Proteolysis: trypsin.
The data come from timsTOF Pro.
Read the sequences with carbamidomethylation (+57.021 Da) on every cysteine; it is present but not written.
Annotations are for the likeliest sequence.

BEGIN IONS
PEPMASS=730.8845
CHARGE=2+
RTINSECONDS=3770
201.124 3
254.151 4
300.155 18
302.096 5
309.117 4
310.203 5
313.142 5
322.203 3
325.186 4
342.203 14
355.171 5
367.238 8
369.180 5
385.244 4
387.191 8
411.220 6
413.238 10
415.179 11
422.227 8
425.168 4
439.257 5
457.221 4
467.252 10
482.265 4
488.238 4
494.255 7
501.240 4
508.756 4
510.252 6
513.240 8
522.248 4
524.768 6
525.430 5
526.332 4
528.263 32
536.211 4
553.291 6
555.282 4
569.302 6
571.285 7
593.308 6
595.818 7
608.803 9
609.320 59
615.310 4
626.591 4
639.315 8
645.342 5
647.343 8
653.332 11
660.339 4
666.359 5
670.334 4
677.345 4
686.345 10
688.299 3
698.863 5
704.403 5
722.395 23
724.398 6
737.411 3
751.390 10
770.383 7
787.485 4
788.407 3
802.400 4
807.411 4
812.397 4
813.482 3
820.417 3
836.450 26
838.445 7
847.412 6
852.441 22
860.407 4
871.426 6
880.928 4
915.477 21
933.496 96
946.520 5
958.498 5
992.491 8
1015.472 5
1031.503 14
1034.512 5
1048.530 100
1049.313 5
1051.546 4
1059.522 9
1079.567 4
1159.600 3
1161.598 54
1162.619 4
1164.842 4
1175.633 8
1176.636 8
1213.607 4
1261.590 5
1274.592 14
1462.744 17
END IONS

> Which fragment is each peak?
b3+	300.16
int(PNL)	325.19
int(DLL)	342.20
a4+	385.24
y3+	411.22
b4+	413.24
y8++	467.25
y4-H2O+	494.26
b5-H2O+	510.25
y9++	524.77
b5+	528.26
y5+	609.32
y12-H2O++	686.35
y6-H2O+	704.40
y6+	722.40
y7+	836.45
b8+	852.44
y8-H2O+	915.48
y8+	933.50
y9-NH3+	1031.50
y9+	1048.53
y10+	1161.60
b11+	1213.61

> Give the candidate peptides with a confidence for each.
ADLLDPNLPTYTK - 0.99

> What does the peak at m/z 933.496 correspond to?
The ion observed at m/z 933.496 is y8+. It represents the last 8 residues (PNLPTYTK), charge 1+.

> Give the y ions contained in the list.
y3, y5, y6, y7, y8, y9 and y10.

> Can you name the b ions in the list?
b3, b4, b5, b8 and b11.

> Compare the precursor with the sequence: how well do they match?
Computed m/z 730.8852, giving -1.0 ppm error.